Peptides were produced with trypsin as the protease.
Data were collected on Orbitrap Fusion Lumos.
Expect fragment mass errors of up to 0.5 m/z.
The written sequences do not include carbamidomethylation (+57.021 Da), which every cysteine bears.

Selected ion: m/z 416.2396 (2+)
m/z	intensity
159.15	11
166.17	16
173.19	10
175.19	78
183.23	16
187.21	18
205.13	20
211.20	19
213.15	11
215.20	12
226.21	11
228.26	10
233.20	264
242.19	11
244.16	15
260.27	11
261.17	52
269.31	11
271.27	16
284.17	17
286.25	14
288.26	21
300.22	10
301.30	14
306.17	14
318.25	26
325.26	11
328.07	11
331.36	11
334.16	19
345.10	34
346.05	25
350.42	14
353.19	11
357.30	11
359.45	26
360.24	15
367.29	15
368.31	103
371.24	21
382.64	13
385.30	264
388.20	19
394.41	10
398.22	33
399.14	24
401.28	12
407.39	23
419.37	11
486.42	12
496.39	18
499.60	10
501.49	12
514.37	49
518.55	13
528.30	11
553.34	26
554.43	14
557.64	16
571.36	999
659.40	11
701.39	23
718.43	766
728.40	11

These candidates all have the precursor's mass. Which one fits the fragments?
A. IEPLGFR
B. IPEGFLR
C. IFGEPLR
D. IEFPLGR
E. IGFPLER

(C)
How many b and y ions does each candidate match? 3 for A, 5 for B, 10 for C, 4 for D and 7 for E.

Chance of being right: 0.99
Peak assignments:
571.36 → y5
718.43 → y6
233.20 → a2
385.30 → y3
368.31 → y3-NH3
175.19 → y1
261.17 → b2
514.37 → y4
553.34 → y5-H2O
318.25 → b3
701.39 → y6-NH3
407.39 → prec-H2O++
288.26 → y2